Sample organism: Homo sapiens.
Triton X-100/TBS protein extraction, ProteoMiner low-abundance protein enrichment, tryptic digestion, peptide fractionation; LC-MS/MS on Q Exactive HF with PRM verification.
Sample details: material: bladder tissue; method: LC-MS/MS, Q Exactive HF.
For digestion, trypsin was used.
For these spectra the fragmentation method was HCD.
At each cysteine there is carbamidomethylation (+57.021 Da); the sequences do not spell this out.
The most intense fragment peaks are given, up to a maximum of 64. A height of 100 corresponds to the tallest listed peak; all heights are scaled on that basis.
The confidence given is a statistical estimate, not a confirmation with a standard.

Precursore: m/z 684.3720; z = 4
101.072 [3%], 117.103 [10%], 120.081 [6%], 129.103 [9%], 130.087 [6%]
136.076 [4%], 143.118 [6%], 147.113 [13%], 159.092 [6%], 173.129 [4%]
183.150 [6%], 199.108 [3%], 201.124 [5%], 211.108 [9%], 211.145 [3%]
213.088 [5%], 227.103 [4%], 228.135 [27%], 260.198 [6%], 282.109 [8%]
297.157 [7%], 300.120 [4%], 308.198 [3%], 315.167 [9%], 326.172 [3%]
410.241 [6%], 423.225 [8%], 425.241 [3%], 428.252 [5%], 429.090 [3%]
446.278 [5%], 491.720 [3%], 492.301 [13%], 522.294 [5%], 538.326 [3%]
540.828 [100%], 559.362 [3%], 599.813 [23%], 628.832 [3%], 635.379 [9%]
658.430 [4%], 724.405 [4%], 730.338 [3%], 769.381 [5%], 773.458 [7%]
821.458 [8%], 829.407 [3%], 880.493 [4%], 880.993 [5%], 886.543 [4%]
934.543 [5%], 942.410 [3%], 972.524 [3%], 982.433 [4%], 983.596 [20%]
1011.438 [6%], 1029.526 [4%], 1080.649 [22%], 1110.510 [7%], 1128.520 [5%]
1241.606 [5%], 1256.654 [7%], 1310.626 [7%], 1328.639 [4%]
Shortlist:
1. VQSLVDTIREDPDSVPPIDVLWIK (prob. 99%)
PTMs: none
Theoretical neutral mass: 2733.4589 Da
Intensity explained: 73%
Bond coverage: 13 of 23
Protein match: Sulfiredoxin-1 (SRXN1, Q9BYN0)
Residues: 62-85
Organism: Homo sapiens
Observed mass: 2733.459 Da
Stretches of unproven order: V1-Q2, V5-D11, P12-V15
Fragment annotation:
101.072 [3%] (Q immonium), 117.103 [10%] (?), 120.081 [6%] (?), 129.103 [9%] (y1-H2O), 130.087 [6%] (y1-NH3)
136.076 [4%] (?), 143.118 [6%] (?), 147.113 [13%] (y1), 159.092 [6%] (W immonium), 173.129 [4%] (internal-SL-CO)
183.150 [6%] (internal-PI-CO), 199.108 [3%] (?), 201.124 [5%] (internal-SL), 211.108 [9%] (b2-NH3), 211.145 [3%] (internal-PI)
213.088 [5%] (internal-DP), 227.103 [4%] (?), 228.135 [27%] (b2), 260.198 [6%] (y2), 282.109 [8%] (internal-PDS-H2O)
297.157 [7%] (b3-H2O), 300.120 [4%] (internal-PDS), 308.198 [3%] (internal-PPI), 315.167 [9%] (b3), 326.172 [3%] (internal-PID)
410.241 [6%] (b4-H2O), 423.225 [8%] (internal-PPID), 425.241 [3%] (internal-PIDV), 428.252 [5%] (b4), 429.090 [3%] (?)
446.278 [5%] (y3), 491.720 [3%] (?), 492.301 [13%] (y8^2+), 522.294 [5%] (internal-PPIDV), 538.326 [3%] (internal-PIDVL)
540.828 [100%] (y9^2+), 559.362 [3%] (y4), 599.813 [23%] (?), 628.832 [3%] (b11^2+), 635.379 [9%] (internal-PPIDVL)
658.430 [4%] (y5), 724.405 [4%] (internal-PIDVLW), 730.338 [3%] (?), 769.381 [5%] (b14-H2O^2+), 773.458 [7%] (y6)
821.458 [8%] (?), 829.407 [3%] (?), 880.493 [4%] (?), 880.993 [5%] (?), 886.543 [4%] (y7)
934.543 [5%] (?), 942.410 [3%] (?), 972.524 [3%] (?), 982.433 [4%] (?), 983.596 [20%] (y8)
1011.438 [6%] (?), 1029.526 [4%] (?), 1080.649 [22%] (y9), 1110.510 [7%] (?), 1128.520 [5%] (?)
1241.606 [5%] (?), 1256.654 [7%] (b11), 1310.626 [7%] (?), 1328.639 [4%] (?)